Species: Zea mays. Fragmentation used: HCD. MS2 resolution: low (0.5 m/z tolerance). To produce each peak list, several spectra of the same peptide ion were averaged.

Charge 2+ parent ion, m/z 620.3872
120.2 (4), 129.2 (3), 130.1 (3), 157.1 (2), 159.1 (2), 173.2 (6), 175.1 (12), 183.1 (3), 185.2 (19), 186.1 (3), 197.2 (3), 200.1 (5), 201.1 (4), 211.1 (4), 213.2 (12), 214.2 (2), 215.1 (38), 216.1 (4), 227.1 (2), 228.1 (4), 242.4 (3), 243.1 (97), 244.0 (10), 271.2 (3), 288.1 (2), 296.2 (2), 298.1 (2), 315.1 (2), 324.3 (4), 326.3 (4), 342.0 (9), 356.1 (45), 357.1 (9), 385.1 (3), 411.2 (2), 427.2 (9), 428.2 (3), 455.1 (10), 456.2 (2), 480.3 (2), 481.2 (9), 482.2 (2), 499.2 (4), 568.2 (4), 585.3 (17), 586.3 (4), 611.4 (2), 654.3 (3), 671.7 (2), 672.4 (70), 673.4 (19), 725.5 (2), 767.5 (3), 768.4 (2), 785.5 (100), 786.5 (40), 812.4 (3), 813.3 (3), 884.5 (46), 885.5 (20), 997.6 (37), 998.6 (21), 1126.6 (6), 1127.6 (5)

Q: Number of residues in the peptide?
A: Number of residues: 11.

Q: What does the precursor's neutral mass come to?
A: Result 1238.760 Da; calc: (m/z − 1.00728) × 2.

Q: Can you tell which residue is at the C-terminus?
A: Arginine, R.

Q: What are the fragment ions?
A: 157.1 is y1-H2O, 175.1 is y1, 215.1 is a2, 243.1 is b2, 271.2 is y2-NH3, 288.1 is y2, 356.1 is b3, 357.1 is b3+i, 427.2 is a4, 455.1 is b4, 456.2 is b4+i, 480.3 is y4-H2O, 481.2 is y4-NH3, 482.2 is y4-NH3+i, 499.2 is y9²⁺, 585.3 is y5, 586.3 is y5+i, 654.3 is y6-H2O, 672.4 is y6, 673.4 is y6+i, 767.5 is y7-H2O, 785.5 is y7, 786.5 is y7+i, 884.5 is y8, 885.5 is y8+i, 997.6 is y9, 998.6 is y9+i, 1126.6 is y10, 1127.6 is y10+i

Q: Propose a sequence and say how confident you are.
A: IELVISSPLLR (near certain, 99%)